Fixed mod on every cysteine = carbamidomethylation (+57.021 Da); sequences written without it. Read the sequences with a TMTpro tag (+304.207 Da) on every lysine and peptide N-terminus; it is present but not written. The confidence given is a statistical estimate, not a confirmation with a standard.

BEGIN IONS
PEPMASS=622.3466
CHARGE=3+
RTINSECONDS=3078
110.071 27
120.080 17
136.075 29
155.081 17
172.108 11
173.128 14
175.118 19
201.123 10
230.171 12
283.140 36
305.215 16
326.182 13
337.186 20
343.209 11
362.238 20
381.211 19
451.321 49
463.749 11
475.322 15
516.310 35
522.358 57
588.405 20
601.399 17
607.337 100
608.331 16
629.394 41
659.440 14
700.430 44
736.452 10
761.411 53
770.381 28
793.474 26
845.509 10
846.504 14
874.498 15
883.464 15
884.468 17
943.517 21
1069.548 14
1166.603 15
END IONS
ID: GPGLAPGQIYTYPAR
Match confidence: 50%
Alternatives: GPGLAPGQLYTYPAR (50%)
I/L variants: identical fragment masses.
Annotated peaks, taking the likeliest candidate:
136.08 imm(Y)
172.11 y3++
175.12 y1
283.14 internal PGQ
305.22 whole tag
326.18 y3-NH3
343.21 y3
362.24 b1
516.31 b3
601.40 a4
629.39 b4
700.43 b5
770.38 y6
883.46 y7
884.47 y7 13C

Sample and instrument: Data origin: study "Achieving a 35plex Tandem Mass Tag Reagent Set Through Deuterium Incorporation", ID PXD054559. The sample is from Homo sapiens. The sample: material: cells. Digestion enzyme: trypsin. Fragmentation | HCD.